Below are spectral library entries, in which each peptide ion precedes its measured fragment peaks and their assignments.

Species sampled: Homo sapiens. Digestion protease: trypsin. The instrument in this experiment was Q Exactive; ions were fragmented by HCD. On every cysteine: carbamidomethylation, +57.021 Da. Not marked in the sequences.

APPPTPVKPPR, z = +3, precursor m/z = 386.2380
(84.05 : 9),
(84.08 : 22) = K-NH3 immonium,
(86.10 : 44),
(87.06 : 3),
(88.04 : 22),
(98.06 : 6),
(101.07 : 4),
(102.06 : 5),
(104.05 : 2),
(107.05 : 4),
(110.07 : 38),
(112.09 : 2) = R-NH3 immonium,
(119.05 : 2),
(120.08 : 6),
(126.06 : 9),
(129.10 : 38),
(130.05 : 2),
(130.09 : 12),
(136.08 : 47),
(141.10 : 59) = a2,
(147.11 : 18),
(155.08 : 3),
(166.06 : 2),
(167.12 : 2),
(169.10 : 26) = b2,
(169.14 : 3),
(171.11 : 7),
(175.07 : 3),
(175.12 : 8) = y1,
(181.11 : 2),
(183.11 : 2),
(185.12 : 3) = y3(2+),
(195.12 : 8),
(197.13 : 4),
(199.11 : 7),
(204.14 : 2),
(209.10 : 7),
(213.26 : 3),
(223.16 : 3),
(246.19 : 2),
(249.17 : 3) = y4(2+),
(251.16 : 2),
(261.10 : 3),
(264.11 : 12),
(289.10 : 10),
(296.17 : 10) = internal-PPT,
(306.13 : 4),
(324.13 : 7),
(330.20 : 5),
(332.18 : 2),
(333.19 : 2),
(339.14 : 3),
(347.23 : 29) = y6(2+),
(349.19 : 3),
(352.21 : 2) = y3-NH3,
(357.22 : 5),
(362.56 : 11) = y10(3+),
(369.23 : 20) = y3,
(370.22 : 9),
(370.71 : 3),
(377.19 : 5),
(388.75 : 5) = y7-H2O(2+),
(393.21 : 3),
(397.75 : 6) = y7(2+),
(402.19 : 2),
(402.74 : 5),
(410.21 : 2),
(420.23 : 4),
(425.22 : 3),
(427.23 : 3),
(446.28 : 14) = y8(2+),
(447.27 : 3),
(447.59 : 2),
(453.24 : 2),
(462.24 : 6),
(464.29 : 2),
(470.75 : 6),
(472.80 : 4),
(473.28 : 2),
(485.80 : 5) = y9-H2O(2+),
(486.29 : 3) = y9-NH3(2+),
(489.27 : 5),
(492.29 : 3) = internal-PPTPV,
(494.81 : 100) = y9(2+),
(497.33 : 7) = y4,
(498.32 : 2),
(543.33 : 4) = y10(2+),
(552.29 : 2),
(567.27 : 2),
(572.30 : 5),
(589.33 : 3),
(596.40 : 2) = y5,
(602.36 : 6),
(673.37 : 3),
(693.45 : 27) = y6,
(770.42 : 2),
(794.50 : 8) = y7,
(795.47 : 2),
(891.56 : 12) = y8,
(892.55 : 5)
Estimated probability: 0.99

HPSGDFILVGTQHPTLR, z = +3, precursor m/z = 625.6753
(129.10 : 29),
(130.09 : 12),
(136.08 : 63),
(141.07 : 14),
(143.12 : 11),
(147.12 : 34),
(158.09 : 49) = y1-NH3,
(173.13 : 14),
(175.12 : 52) = y1,
(183.12 : 11),
(186.09 : 37),
(201.13 : 28),
(212.11 : 11),
(221.09 : 11),
(229.12 : 15),
(230.12 : 26),
(235.12 : 74) = b2,
(240.14 : 11),
(244.17 : 13),
(258.15 : 11),
(275.17 : 14),
(305.18 : 11),
(312.19 : 11) = y5(2+),
(356.16 : 12),
(357.14 : 13) = internal-PSGD,
(386.22 : 26),
(392.15 : 12),
(408.11 : 14),
(409.22 : 27),
(425.22 : 11) = b8-H2O(2+),
(438.24 : 22),
(446.74 : 14) = y8-NH3(2+),
(455.25 : 23) = y8(2+),
(461.13 : 11),
(465.21 : 14),
(486.32 : 78),
(487.31 : 20),
(493.20 : 11),
(504.23 : 13),
(504.78 : 13) = y9(2+),
(509.28 : 15),
(520.24 : 14),
(571.32 : 27),
(580.29 : 11),
(596.30 : 27),
(599.29 : 10),
(607.24 : 14),
(608.24 : 20),
(611.26 : 14),
(614.30 : 11),
(616.82 : 14),
(617.29 : 21) = internal-PSGDFI,
(619.66 : 27) = precursor-H2O(3+),
(620.00 : 29),
(620.33 : 18),
(623.39 : 32),
(641.26 : 28) = b6,
(683.34 : 91),
(684.33 : 28),
(690.39 : 11),
(715.45 : 32),
(726.33 : 12),
(730.36 : 12),
(736.38 : 30),
(737.35 : 11),
(751.41 : 20) = y6,
(754.37 : 52),
(755.36 : 17),
(761.36 : 13),
(765.31 : 27),
(782.42 : 55),
(783.41 : 17),
(786.40 : 18),
(805.41 : 20),
(814.42 : 12),
(829.41 : 11),
(839.37 : 13),
(849.43 : 21) = b8-H2O,
(852.47 : 19) = y7,
(864.38 : 16),
(865.50 : 30),
(867.46 : 29),
(868.43 : 15),
(869.46 : 17) = y16(2+),
(876.45 : 15),
(892.45 : 18) = y8-NH3,
(893.44 : 24),
(901.48 : 19),
(909.51 : 100),
(910.49 : 52),
(911.44 : 19),
(936.44 : 13),
(977.50 : 19),
(979.47 : 11),
(1008.57 : 51) = y9,
(1009.55 : 27),
(1011.50 : 23),
(1064.54 : 17),
(1091.46 : 12),
(1121.66 : 31) = y10
Estimated probability: 0.99

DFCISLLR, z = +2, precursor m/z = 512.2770
(72.08 : 31),
(74.06 : 4),
(84.05 : 8),
(84.08 : 58),
(86.10 : 100) = L/I immonium,
(88.04 : 8) = a1,
(91.12 : 4),
(101.07 : 6),
(102.06 : 13),
(110.07 : 10),
(120.08 : 53) = F immonium,
(125.07 : 4),
(129.10 : 23),
(130.07 : 19),
(130.09 : 11),
(133.04 : 28) = C(cam) immonium,
(136.08 : 10),
(147.11 : 23),
(159.09 : 21),
(175.12 : 16) = y1,
(185.09 : 8),
(187.11 : 4),
(191.12 : 8),
(200.11 : 5),
(201.12 : 5),
(213.09 : 7),
(219.12 : 6),
(226.12 : 5),
(229.10 : 6),
(230.12 : 4),
(233.17 : 7),
(235.11 : 54) = a2,
(246.13 : 12),
(258.15 : 10),
(261.17 : 4),
(263.11 : 8) = b2,
(271.18 : 5) = y2-NH3,
(280.14 : 4),
(284.14 : 7),
(288.21 : 8) = y2,
(294.19 : 6),
(300.98 : 4),
(306.23 : 4),
(310.18 : 7),
(321.16 : 4),
(332.13 : 7),
(337.13 : 4),
(342.19 : 11),
(381.22 : 6) = y6(2+),
(389.25 : 5),
(395.18 : 4),
(395.67 : 6),
(401.30 : 6) = y3,
(413.23 : 17),
(416.18 : 5),
(423.14 : 5) = b3,
(425.68 : 5),
(436.69 : 4),
(458.70 : 6),
(467.70 : 7),
(472.13 : 8),
(488.33 : 40) = y4,
(489.32 : 4),
(504.28 : 5),
(532.34 : 8),
(546.29 : 13),
(601.41 : 27) = y5,
(611.43 : 22),
(621.33 : 5),
(659.36 : 5),
(740.45 : 5),
(761.44 : 34) = y6,
(793.44 : 6),
(806.43 : 5)
Estimated probability: 0.95

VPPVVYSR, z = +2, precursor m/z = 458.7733
(70.07 : 100) = P immonium,
(72.08 : 73) = V immonium,
(74.06 : 18),
(84.05 : 12),
(84.08 : 26),
(86.10 : 74),
(87.06 : 3),
(88.04 : 6),
(98.06 : 4),
(101.07 : 12),
(102.06 : 9),
(104.05 : 4),
(110.07 : 19),
(112.09 : 3) = R-NH3 immonium,
(120.08 : 61),
(126.06 : 6),
(127.09 : 3),
(129.07 : 4),
(129.10 : 43),
(130.09 : 7),
(131.08 : 18),
(136.08 : 22) = Y immonium,
(143.12 : 5),
(147.12 : 16),
(155.08 : 4),
(157.10 : 5),
(157.14 : 3),
(158.10 : 3) = y1-NH3,
(159.08 : 13),
(165.10 : 4),
(169.10 : 4),
(169.14 : 32) = a2,
(171.08 : 2),
(171.11 : 9),
(173.09 : 3),
(173.13 : 22),
(175.12 : 21) = y1,
(183.12 : 3),
(183.15 : 3),
(185.09 : 4),
(185.13 : 2),
(186.09 : 4),
(187.07 : 6),
(187.11 : 4),
(187.15 : 3),
(197.13 : 21) = b2,
(199.11 : 3),
(201.13 : 19),
(213.09 : 3),
(215.14 : 3),
(226.16 : 2),
(229.12 : 3),
(233.13 : 5),
(235.11 : 4),
(237.13 : 4),
(240.10 : 3),
(244.17 : 16),
(246.18 : 3),
(258.11 : 4),
(260.20 : 3),
(261.13 : 3),
(274.19 : 5),
(276.14 : 8),
(285.16 : 4),
(286.15 : 5),
(294.18 : 3) = b3,
(299.16 : 5),
(312.17 : 3),
(313.16 : 4),
(316.17 : 3),
(330.18 : 3),
(341.14 : 4),
(343.17 : 4),
(359.16 : 3),
(360.71 : 14) = y6(2+),
(372.21 : 3),
(380.73 : 4),
(386.20 : 3),
(393.24 : 2),
(406.23 : 5),
(409.24 : 48) = y7(2+),
(414.28 : 11),
(424.57 : 3),
(425.23 : 6),
(441.25 : 5),
(442.25 : 9),
(485.32 : 13),
(506.29 : 4),
(524.29 : 7) = y4,
(587.82 : 3),
(596.35 : 5),
(597.32 : 7),
(613.37 : 7),
(617.35 : 3),
(618.34 : 4),
(623.36 : 5) = y5,
(720.41 : 46) = y6,
(731.42 : 3),
(760.45 : 7),
(811.46 : 4)
Estimated probability: 0.95